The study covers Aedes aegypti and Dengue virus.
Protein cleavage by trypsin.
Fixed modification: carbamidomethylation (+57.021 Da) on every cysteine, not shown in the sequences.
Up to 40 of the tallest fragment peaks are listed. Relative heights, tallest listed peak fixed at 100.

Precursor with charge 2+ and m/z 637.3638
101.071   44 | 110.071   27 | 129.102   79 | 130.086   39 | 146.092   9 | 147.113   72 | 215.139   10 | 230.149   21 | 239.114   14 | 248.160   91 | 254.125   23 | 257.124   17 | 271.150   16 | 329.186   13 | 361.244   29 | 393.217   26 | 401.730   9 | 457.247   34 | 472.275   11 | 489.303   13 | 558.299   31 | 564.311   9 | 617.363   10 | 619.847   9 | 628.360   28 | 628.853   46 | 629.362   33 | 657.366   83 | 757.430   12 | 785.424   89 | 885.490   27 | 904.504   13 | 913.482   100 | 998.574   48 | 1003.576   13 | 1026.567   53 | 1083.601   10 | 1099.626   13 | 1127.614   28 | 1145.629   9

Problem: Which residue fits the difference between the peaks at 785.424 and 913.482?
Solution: Gap of 128.058 observed, consistent with residue mass 128.059 for glutamine (Q).

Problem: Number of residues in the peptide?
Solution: The peptide is 11 residues long.

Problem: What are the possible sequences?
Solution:
1. NRVSTVQQLTK [0.99]

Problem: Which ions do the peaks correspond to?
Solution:
imm(Q) 101.071
y1-H2O+ 129.102
y1-NH3+ 130.086
y1+ 147.113
LT internal 215.139
y2-H2O+ 230.149
y2+ 248.160
b2-NH3+ 254.125
QQ internal 257.124
b2+ 271.150
b6++ 329.186
y3+ 361.244
b7++ 393.217
b4+ 457.247
y4-NH3+ 472.275
y4+ 489.303
b5+ 558.299
b10++ 564.311
y5+ 617.363
prec-H2O++ 628.360
prec-NH3++ 628.853
b6+ 657.366
a7+ 757.430
b7+ 785.424
a8+ 885.490
y8+ 904.504
b8+ 913.482
a9+ 998.574
y9+ 1003.576
b9+ 1026.567
a10+ 1099.626
b10+ 1127.614